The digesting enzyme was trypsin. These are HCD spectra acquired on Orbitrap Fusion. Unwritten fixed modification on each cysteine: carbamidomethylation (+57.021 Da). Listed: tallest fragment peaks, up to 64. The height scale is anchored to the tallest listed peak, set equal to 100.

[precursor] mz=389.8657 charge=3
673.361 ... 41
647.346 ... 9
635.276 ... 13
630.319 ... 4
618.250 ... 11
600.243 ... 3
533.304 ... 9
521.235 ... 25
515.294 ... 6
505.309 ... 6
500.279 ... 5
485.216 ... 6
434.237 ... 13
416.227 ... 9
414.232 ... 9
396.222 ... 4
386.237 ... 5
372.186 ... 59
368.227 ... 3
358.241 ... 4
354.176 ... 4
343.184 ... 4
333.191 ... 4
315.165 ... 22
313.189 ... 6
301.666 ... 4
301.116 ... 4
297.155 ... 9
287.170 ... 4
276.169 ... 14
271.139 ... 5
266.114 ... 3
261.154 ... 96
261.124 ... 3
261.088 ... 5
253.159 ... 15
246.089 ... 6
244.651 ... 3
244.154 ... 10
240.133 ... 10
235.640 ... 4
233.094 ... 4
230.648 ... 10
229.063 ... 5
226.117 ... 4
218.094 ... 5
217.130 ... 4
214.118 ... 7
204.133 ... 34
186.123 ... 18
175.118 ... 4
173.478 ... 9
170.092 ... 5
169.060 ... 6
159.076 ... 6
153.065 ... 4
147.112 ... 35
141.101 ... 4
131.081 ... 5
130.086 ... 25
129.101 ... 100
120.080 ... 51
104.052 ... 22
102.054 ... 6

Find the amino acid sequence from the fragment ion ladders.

From precursor m/z 389.8657 and charge 3+, the neutral mass comes to 1166.575 Da.

y ions, from the C-terminus, starting at water plus a proton (19.018):
y1 147.112: +128.094 = K
y2 204.133: +57.021 = G
y3 261.154: +57.021 = G
y5 521.235: +260.081 = a gap that could be E + M
y6 635.276: +114.041 = N
Last y ion to whole peptide (MH+): 532.31 = a stretch that the mass alone does not identify

b ions in order from the N-terminus, measured from a proton (1.007):
b2 276.169: +275.162 = a gap that could be F + K
b3 333.191: +57.022 = G
b4 434.237: +101.046 = T
b5 533.304: +99.067 = V
b6 647.346: +114.042 = N

Result: <gap 275.162>GTVN<gap 260.081>GGK, incomplete where a mass is shown.

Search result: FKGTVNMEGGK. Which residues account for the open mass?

Gap 275.162 -> FK (275.163)
Gap 260.081 -> ME (260.083)
Whole peptide: calculated 1166.575 Da, measured 1166.575.

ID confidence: secure, 99%
Fragment assignments: {"y1": 147.11, "y2": 204.13, "y3": 261.15, "y3++": 131.08, "y5": 521.24, "y5++": 261.12, "y6": 635.28, "b2": 276.17, "b3": 333.19, "b4": 434.24, "b5": 533.30, "b6": 647.35, "y1-H2O": 129.10, "y1-NH3": 130.09, "y2-H2O": 186.12, "y4-H2O": 372.19, "y6-NH3": 618.25, "b4-H2O": 416.23, "b5-H2O": 515.29, "b6-NH3": 630.32, "a5": 505.31, "internal GT": 159.08, "internal VN": 214.12, "internal NM-CO": 218.09, "internal ME-CO": 233.09, "internal NM": 246.09, "internal ME": 261.09, "internal KGT": 287.17, "internal TVN-H2O": 297.16, "internal TVN": 315.17, "internal KGTV": 386.24, "Imm-E": 102.05, "Imm-M": 104.05, "Imm-F": 120.08}